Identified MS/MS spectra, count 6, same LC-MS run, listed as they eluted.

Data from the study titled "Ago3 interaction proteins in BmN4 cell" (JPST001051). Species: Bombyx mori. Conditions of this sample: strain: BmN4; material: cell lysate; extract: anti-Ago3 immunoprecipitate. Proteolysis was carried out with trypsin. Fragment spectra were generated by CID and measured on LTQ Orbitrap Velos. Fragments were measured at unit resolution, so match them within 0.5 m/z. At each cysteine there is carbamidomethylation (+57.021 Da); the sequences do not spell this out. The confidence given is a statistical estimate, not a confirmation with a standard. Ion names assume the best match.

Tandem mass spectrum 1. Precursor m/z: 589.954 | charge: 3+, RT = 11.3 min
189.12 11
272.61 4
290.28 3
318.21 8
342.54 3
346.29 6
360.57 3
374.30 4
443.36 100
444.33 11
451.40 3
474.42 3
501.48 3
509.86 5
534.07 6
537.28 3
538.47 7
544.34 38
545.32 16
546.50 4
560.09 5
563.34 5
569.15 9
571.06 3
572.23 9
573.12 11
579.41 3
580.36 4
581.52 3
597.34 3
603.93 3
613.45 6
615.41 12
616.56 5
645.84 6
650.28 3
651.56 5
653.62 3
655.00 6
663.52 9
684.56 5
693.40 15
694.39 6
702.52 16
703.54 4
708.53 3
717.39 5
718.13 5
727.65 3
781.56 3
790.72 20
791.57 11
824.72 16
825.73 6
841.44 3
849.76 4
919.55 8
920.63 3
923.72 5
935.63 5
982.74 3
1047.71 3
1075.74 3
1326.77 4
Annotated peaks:
| m/z | ion |
|---|---|
| 346.29 | y3 +GNR |
| 443.36 | y4 +P |
| 544.34 | y5 +T |
| 615.41 | y6 +A |
| 702.52 | y7 +S |
| 1075.74 | y10 +PEF |
| 538.47 | y10(2+) |
| 790.72 | y14(2+) |
| 189.12 | b2 +ST |
| 537.28 | b5 +FNS |
| 693.40 | b6 +R |
| 919.55 | b8 +PE |
| 534.07 | b9(2+) +F |
| 663.52 | b12(2+) +SAT |
| 597.34 | y6-H2O |
| 318.21 | b3-H2O |
| 569.15 | b10-NH3(2+) |
| 444.33 | y4 13C |
| 545.32 | y5 13C |
| 694.39 | b6 13C |
| 703.54 | y7 13C |
| 920.63 | b8 13C |
Proposed peptide: STFNSRPEFSATPGNR, very strong

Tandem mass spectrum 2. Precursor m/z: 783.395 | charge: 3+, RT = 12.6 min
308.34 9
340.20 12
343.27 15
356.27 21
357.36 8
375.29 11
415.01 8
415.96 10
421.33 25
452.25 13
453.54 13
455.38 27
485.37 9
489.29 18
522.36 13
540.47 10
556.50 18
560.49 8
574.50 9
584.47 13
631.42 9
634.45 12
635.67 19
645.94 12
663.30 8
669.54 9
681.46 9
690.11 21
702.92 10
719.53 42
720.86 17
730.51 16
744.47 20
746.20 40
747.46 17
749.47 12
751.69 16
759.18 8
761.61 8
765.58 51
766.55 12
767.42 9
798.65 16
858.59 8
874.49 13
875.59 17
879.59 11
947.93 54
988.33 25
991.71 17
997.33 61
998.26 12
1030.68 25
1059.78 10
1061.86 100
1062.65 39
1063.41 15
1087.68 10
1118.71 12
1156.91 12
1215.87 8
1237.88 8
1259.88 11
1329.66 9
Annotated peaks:
| m/z | ion |
|---|---|
| 719.53 | y6 |
| 1062.65 | y9 +TNK |
| 645.94 | y11(2+) +NN |
| 681.46 | y12(2+) +A |
| 746.20 | y13(2+) +E |
| 947.93 | y16(2+) +M[+15.9949]QQ |
| 997.33 | y17(2+) +V |
| 1061.86 | y18(2+) +E |
| 356.27 | b3 +ILE |
| 455.38 | b4 +V |
| 730.51 | b6 +M[+15.9949]Q |
| 858.59 | b7 +Q |
| 751.69 | b13(2+) |
Proposed peptide: ILEVM[+15.9949]QQEANNTNKGEICLK, strong

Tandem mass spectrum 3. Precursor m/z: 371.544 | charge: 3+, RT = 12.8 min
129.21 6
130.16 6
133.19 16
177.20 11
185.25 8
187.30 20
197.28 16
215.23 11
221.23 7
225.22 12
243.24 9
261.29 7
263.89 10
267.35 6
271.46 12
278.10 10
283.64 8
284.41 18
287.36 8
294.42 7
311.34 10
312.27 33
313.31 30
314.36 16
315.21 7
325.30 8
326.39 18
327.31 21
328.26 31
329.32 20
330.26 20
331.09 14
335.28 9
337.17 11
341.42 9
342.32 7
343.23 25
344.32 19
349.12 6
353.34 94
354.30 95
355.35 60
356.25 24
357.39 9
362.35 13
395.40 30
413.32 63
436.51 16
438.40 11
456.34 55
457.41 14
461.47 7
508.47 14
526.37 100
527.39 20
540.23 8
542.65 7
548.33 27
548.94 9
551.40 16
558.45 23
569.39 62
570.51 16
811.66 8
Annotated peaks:
| m/z | ion |
|---|---|
| 284.41 | y2 +HK |
| 413.32 | y3 +E |
| 526.37 | y4 +I |
| 263.89 | y4(2+) |
| 436.51 | y7(2+) +MTI |
| 294.42 | b5(2+) |
| 129.21 | y1-H2O |
| 267.35 | y2-NH3 |
| 225.22 | b2-NH3 |
| 527.39 | y4 13C |
Proposed peptide: QIMTIIEHK, very strong

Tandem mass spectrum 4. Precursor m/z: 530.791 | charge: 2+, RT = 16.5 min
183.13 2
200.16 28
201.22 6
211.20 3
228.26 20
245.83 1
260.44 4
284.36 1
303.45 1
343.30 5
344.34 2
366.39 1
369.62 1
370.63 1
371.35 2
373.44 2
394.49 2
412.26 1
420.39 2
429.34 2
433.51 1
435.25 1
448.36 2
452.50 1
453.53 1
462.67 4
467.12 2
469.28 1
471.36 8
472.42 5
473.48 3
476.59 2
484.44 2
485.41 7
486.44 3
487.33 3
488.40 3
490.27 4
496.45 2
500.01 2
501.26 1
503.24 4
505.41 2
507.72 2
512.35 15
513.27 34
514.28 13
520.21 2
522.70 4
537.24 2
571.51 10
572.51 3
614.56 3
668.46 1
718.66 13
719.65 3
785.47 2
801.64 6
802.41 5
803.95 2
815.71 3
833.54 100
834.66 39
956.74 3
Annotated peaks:
| m/z | ion |
|---|---|
| 260.44 | y2 +LK |
| 571.51 | y5 +PVD |
| 718.66 | y6 +F |
| 833.54 | y7 +D |
| 228.26 | b2 +NI |
| 343.30 | b3 +D |
| 490.27 | b4 +F |
| 801.64 | b7 +PVD |
| 815.71 | y7-H2O |
| 211.20 | b2-NH3 |
| 200.16 | a2 |
| 572.51 | y5 13C |
| 719.65 | y6 13C |
| 834.66 | y7 13C |
Proposed peptide: NIDFPVDLK, strong

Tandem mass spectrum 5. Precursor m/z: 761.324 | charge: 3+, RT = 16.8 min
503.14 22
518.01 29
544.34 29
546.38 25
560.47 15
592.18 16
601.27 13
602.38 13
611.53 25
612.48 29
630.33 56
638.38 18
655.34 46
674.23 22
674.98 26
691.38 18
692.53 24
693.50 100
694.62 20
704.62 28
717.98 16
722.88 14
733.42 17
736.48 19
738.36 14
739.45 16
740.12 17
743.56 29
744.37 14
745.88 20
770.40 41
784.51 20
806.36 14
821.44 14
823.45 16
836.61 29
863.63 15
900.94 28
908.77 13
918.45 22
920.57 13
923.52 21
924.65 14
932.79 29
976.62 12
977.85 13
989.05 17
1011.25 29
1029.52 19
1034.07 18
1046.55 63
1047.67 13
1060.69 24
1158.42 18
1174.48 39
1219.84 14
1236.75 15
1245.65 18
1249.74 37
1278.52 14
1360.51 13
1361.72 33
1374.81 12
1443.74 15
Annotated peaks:
| m/z | ion |
|---|---|
| 546.38 | y4 |
| 693.50 | y5 +F |
| 923.52 | y7 +TE |
| 1236.75 | y10 +QAN |
| 655.34 | b5 |
| 770.40 | b6 +D |
| 1046.55 | b8 +FE |
| 1174.48 | b9 +Q |
| 1245.65 | b10 +A |
| 989.05 | b16-H2O(2+) |
| 694.62 | y5 13C |
| 924.65 | y7 13C |
| 1047.67 | b8 13C |
Proposed peptide: FDNDYDFEQANTEFEELR, strong

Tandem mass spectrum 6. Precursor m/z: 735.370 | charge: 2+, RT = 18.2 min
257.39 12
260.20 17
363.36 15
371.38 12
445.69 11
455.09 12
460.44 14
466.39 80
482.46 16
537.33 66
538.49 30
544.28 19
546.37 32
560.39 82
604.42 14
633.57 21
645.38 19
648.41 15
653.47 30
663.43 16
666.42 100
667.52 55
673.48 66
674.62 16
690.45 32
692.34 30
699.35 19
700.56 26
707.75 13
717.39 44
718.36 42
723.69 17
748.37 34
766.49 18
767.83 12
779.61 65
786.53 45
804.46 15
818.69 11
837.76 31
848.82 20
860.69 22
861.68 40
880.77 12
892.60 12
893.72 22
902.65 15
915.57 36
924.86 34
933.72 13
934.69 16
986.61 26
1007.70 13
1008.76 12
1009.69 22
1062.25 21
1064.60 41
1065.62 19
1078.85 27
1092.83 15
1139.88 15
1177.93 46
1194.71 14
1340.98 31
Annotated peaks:
| m/z | ion |
|---|---|
| 466.39 | y3 +YQR |
| 537.33 | y4 +A |
| 666.42 | y5 +E |
| 779.61 | y6 +L |
| 892.60 | y7 +L |
| 1007.70 | y8 +D |
| 1064.60 | y9 +G |
| 1177.93 | y10 +L |
| 1340.98 | y11 +Y |
| 804.46 | b7 |
| 933.72 | b8 +E |
| 648.41 | y5-H2O |
| 560.39 | b5-H2O |
| 673.48 | b6-H2O |
| 786.53 | b7-H2O |
| 915.57 | b8-H2O |
| 986.61 | b9-H2O |
| 538.49 | y4 13C |
| 667.52 | y5 13C |
| 674.62 | b6-H2O 13C |
| 1065.62 | y9 13C |
Proposed peptide: EYLGDLLEAYQR, very strong